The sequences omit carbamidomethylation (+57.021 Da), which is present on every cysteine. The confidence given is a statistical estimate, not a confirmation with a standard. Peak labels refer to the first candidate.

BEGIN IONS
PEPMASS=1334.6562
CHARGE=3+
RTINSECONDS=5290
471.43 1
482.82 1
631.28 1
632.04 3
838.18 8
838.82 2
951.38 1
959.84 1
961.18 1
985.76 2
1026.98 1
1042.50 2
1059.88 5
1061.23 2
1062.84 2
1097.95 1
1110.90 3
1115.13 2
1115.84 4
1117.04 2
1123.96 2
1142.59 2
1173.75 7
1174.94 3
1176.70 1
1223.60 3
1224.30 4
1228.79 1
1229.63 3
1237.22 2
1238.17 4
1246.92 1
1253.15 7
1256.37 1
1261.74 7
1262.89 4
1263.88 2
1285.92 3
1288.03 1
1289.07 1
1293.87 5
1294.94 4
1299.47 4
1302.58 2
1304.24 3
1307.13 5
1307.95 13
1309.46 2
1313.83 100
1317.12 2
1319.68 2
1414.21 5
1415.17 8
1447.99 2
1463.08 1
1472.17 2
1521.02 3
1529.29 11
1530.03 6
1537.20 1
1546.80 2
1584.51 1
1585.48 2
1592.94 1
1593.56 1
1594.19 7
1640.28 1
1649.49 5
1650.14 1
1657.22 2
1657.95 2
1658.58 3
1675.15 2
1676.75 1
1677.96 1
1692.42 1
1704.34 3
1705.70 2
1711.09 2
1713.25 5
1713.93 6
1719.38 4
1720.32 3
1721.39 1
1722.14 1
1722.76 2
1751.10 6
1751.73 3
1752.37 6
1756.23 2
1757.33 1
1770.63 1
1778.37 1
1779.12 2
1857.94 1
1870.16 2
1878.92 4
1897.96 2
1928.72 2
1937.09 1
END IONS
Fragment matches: 1261.74 = y10 | 838.82 = y14 2+ | 1415.17 = y24 2+ | 1059.88 = b9 | 1657.22 = b14 | 1313.83 = b23 2+ | 1751.73 = b30 2+ | 1529.29 = y26 2+ or b13 | 1262.89 = y10 isotope
Peptide call: M[Oxidation]VSLLQEKNDLQLQVQAEQDN[Deamidated]LADAEERCDQLIK
Confidence: very weak, 25%
Next best: M[Oxidation]VSLLQEKNDLQLQVQAEQ[Deamidated]DNLADAEERCDQLIK (very weak, 20%); M[Oxidation]VSLLQEKN[Deamidated]DLQLQVQAEQDNLADAEERCDQLIK (very weak, 15%); M[Oxidation]VSLLQEKNDLQ[Deamidated]LQVQAEQDNLADAEERCDQLIK (very weak, 10%)
Observed mass: 4000.947 Da

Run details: The sample material stems from Mus musculus. The protease here was trypsin. How were the spectra acquired? On LTQ Orbitrap Elite, using CID. Fragment tolerance: 0.5 m/z.